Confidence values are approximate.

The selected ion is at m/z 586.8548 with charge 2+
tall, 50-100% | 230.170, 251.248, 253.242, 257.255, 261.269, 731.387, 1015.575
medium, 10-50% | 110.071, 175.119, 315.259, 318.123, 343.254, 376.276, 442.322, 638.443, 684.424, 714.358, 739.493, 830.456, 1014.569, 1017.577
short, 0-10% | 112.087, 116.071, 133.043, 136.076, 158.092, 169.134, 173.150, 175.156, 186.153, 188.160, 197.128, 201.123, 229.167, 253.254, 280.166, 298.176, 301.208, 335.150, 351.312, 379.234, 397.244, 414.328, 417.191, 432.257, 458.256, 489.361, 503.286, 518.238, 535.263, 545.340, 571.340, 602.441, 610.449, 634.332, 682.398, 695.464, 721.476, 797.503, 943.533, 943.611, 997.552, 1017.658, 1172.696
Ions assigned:
175.119: y1
335.150: y2
535.263: y4
634.332: y5
731.387: y6
830.456: y7
343.254: b1
442.322: b2
638.443: b4
739.493: b5
158.092: y1-17
318.123: y2-17
417.191: y3-17
518.238: y4-17
714.358: y6-17
721.476: b5-18
315.259: a1
414.328: a2
610.449: a4
1172.696: prec
280.166: int. PVT-18
298.176: int. PVT
397.244: int. VPVT
112.087: imm. R-17
133.043: imm. C(cam)
230.170: whole tag
Rank 1: [+229.1629]-IVPVTVC[+57.0215]R
Probability: 0.99
Formula: C49[13C]4H94N13[15N]O13S
Precursor mass error: +0.0 ppm
Bond coverage: 7 of 7
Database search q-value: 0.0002
From protein: Protein SSUH2 homolog (MGAL_10B031343, A0A8B6BW57)
Organism: Mytilus galloprovincialis
Measured neutral mass: 1171.695 Da
Stretches of unproven order: none

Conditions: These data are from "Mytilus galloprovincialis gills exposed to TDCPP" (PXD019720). The sample was prepared from Mytilus galloprovincialis. The sample: run type: fraction series; material: gills; mixed conditions: control, solvent control (acetone) and TDCPP 10 µg/L at 7 and 28 days; extract: high pH reversed-phase peptide fraction; fraction: fraction 7. Enzyme used for proteolysis: trypsin. The measurements were made on LTQ Orbitrap Elite.